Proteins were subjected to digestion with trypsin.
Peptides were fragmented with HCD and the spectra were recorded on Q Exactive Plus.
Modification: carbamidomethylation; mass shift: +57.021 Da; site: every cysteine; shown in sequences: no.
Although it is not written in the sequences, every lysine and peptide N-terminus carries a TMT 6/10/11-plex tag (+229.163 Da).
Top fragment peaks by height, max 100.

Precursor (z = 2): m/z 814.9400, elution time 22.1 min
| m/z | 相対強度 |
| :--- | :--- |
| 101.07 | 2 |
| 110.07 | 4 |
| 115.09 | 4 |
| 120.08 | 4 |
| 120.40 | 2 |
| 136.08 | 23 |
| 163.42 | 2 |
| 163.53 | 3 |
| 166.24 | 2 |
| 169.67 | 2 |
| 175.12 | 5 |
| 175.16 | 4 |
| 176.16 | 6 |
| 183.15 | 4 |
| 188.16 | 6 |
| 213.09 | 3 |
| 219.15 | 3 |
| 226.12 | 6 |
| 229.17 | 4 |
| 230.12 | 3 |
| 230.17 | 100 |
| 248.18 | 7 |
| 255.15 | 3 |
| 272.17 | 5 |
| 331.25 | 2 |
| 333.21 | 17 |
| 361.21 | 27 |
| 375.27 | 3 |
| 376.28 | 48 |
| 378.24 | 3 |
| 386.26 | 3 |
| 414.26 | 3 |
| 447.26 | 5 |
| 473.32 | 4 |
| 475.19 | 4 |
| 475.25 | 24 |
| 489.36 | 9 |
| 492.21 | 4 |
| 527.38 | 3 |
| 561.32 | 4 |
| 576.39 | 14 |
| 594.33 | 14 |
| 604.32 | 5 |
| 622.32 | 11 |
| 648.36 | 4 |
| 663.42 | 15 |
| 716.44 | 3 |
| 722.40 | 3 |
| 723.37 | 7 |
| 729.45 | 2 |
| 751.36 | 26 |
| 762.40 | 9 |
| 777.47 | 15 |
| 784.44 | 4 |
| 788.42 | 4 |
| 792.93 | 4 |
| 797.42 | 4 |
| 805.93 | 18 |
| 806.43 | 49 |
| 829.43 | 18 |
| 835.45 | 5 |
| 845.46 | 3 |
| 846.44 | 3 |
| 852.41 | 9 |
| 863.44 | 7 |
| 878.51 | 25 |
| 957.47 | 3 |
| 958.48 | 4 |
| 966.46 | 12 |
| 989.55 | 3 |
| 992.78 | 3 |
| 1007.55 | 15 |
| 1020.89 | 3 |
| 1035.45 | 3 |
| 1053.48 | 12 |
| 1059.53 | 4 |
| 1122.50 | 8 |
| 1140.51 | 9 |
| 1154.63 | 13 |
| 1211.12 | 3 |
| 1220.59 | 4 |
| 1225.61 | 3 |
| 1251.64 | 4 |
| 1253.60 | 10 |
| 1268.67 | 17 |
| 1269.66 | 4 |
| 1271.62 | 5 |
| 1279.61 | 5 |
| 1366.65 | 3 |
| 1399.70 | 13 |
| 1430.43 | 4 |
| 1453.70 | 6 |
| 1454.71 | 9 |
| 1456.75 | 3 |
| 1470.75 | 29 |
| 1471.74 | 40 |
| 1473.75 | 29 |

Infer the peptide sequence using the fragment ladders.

A precursor at m/z 814.9400 with charge 2+ means a neutral mass of 1627.865 Da.

y ions read from the C-terminal end; the starting point is water plus a proton (19.018):
y1 376.28: +357.26 = K(+229.16)
y2 489.36: +113.08 = L/I
y3 576.39: +87.03 = S
y4 663.42: +87.03 = S
y5 777.47: +114.05 = N
y6 878.51: +101.04 = T
y7 1007.55: +129.04 = E
y8 1154.63: +147.08 = F
y9 1268.67: +114.04 = N
Final y -> MH+: 360.20 = M with the terminal +229.16

b fragments, read from the N-terminus, starting with one proton (1.007):
b1 361.21: +360.20 = M with the terminal +229.16
b2 475.25: +114.04 = N
b3 622.32: +147.07 = F
b4 751.36: +129.04 = E
b5 852.41: +101.05 = T
b6 966.46: +114.05 = N
b7 1053.48: +87.02 = S
b8 1140.51: +87.03 = S
b9 1253.60: +113.09 = L/I
The last b ion falls 357.26 short of MH+ minus water, which corresponds to K(+229.16)

MNFETNSSLK, calculated mass 1627.865 Da, is the peptide that was matched. The ladders do not distinguish L from I.

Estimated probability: 99%
Interpreted peaks:
intact tag 230.17
prec-NH3++ 806.43
y1 376.28
b1 361.21
b4 751.36
y6 878.51
b2 475.25
prec-H2O++ 805.93
y9 1268.67
a1 333.21
y5 777.47
y4 663.42
y7 1007.55
y3 576.39
a3 594.33
y8 1154.63
b7 1053.48
b6 966.46
b3 622.32
b9 1253.60
y2 489.36
b8 1140.51
b5 852.41
b8-H2O 1122.50
a4 723.37
a2 447.26
Imm-F 120.08
y9-NH3 1251.64
internal-NFET 492.21
a9 1225.61
y7-H2O 989.55